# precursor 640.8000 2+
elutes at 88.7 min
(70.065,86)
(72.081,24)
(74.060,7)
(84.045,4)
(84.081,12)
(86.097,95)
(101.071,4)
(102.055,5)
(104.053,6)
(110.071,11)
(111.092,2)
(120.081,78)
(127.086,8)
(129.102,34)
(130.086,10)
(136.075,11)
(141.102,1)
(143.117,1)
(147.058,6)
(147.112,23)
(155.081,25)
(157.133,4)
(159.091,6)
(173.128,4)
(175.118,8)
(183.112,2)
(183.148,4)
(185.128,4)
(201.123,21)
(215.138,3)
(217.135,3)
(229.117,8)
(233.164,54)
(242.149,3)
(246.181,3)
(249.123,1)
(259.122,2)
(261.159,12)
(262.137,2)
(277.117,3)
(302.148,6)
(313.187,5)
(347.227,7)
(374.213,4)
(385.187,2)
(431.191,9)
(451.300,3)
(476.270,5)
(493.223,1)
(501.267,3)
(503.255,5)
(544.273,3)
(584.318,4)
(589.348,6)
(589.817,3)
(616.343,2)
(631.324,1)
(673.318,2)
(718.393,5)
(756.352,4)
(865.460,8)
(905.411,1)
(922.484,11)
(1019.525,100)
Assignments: 175.12 y1 +R, 374.21 y4 +GAA, 503.26 y5 +E, 616.34 y6 +L, 905.41 y8 +DC[Propionamide], 229.12 b2 +DI, 201.12 a2, 84.05 E-H2O immonium, 86.10 L/I immonium, 102.06 E immonium, 120.08 F immonium
Candidate: DIFDC[Propionamide]LEGAAR
P(correct): 98%
Modifications: propionamide on C5; Formula: C54H85N15O19S; Theoretical neutral mass: 1279.5867 Da; Mass error: -1.0 ppm; Protein match: U5 small nuclear ribonucleoprotein TSSC4 (TSSC4, Q9Y5U2); Order not fixed by the main ion series: D1-I2, D4-C5, G8-A10
Likely co-fragmented peptide: LFPGFEIETVK, charge 2, m/z 640.35; its peaks: 147.11 y1, 246.18 y2, 261.16 b2, 347.23 y3, 476.27 y4, 718.39 y6, 865.46 y7, 922.48 y8

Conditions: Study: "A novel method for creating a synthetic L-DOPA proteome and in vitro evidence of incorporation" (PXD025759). Derived from Homo sapiens. Protease for the digest: trypsin. The instrument used was Q Exactive.